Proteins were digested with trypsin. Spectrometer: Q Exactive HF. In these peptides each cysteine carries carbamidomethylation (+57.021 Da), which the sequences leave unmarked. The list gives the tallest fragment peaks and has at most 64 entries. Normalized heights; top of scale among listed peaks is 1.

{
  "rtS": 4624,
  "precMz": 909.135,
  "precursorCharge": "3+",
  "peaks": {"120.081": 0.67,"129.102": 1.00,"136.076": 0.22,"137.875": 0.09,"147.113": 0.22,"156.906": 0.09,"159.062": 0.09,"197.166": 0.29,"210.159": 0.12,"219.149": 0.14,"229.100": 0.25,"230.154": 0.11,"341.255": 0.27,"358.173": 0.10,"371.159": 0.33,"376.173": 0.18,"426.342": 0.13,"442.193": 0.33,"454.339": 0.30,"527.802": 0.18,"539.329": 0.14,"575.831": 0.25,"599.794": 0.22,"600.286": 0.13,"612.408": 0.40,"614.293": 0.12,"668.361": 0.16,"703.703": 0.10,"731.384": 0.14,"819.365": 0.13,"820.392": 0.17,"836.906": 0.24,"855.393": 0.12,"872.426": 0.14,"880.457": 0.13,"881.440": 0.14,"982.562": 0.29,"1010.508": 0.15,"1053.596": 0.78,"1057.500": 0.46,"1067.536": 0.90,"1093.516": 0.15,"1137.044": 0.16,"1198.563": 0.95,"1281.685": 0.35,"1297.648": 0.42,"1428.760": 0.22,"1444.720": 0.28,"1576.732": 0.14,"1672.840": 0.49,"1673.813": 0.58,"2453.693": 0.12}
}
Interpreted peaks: 120.081 imm(F), 129.102 y1-H2O, 136.076 imm(Y), 147.113 y1, 210.159 b2-H2O, 229.100 int(PM), 230.154 y2-H2O, 341.255 b3, 371.159 int(PSAD), 426.342 a4, 442.193 int(PSADA), 454.339 b4, 575.831 b12^2, 599.794 y10^2, 612.408 b6, 668.361 y5, 836.906 y14^2, 872.426 y15^2, 982.562 b10, 1010.508 y8, 1053.596 b11, 1057.500 y19^2, 1067.536 y9, 1198.563 y10, 1281.685 b13, 1297.648 y11, 1428.760 b14, 1444.720 y12
Putative peptide: KVIISAPSADAPMFVMGVNEEKYTK
Reliability: almost certain, 99%
Formula: C122H197N29O37S2 | Calculated monoisotopic mass: 2724.3867 Da | Matched intensity: 71%